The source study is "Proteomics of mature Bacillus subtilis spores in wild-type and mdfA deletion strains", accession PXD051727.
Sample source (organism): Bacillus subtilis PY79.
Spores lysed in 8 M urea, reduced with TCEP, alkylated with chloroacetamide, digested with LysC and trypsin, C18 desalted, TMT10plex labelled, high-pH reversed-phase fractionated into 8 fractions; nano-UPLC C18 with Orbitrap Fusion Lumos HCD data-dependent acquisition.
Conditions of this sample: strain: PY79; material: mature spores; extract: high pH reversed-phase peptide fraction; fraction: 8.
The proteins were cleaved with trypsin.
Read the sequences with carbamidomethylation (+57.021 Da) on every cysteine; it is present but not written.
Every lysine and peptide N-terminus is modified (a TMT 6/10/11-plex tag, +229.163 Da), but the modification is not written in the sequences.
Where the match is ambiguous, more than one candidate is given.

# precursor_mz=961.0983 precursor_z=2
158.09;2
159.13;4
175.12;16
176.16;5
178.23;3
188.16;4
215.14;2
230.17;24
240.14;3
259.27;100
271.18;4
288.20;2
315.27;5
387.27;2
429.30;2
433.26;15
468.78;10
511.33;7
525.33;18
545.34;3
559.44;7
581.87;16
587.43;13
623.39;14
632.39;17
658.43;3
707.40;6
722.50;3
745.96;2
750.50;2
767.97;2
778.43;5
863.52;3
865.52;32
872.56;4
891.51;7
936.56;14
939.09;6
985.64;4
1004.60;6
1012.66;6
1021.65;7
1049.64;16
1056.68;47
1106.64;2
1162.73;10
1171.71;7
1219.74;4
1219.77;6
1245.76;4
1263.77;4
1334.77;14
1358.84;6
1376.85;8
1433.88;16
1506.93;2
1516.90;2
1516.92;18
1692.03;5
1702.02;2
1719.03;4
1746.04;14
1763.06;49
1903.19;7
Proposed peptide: KYDAIITLGTVIR - 0.99
Modified residues: only the fixed ones
Precursor mass error: +0.3 ppm
Bond coverage: 12 of 12
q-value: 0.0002
Order taken from the database: none
Interpreted peaks: y10 1056.68; b3 865.52; intact tag 230.17; b10-18 1516.92; b7^2 632.39; b9 1433.88; y1 175.12; b6^2 581.87; b5 1049.64; b7-18^2 623.39; y12 1334.77; b4 936.56; b1 587.43; b6 1162.73; b8 1376.85; a1 559.44; y11 1171.71; a5 1021.65; y8 872.56; y9 985.64; y2-17 271.18; b7 1263.77; b7-18 1245.76; y6 658.43; y5 545.34; a2 722.50; b2 750.50; b10^2 767.97; y2 288.20; y3 387.27; int(IT) 215.14; y1-17 158.09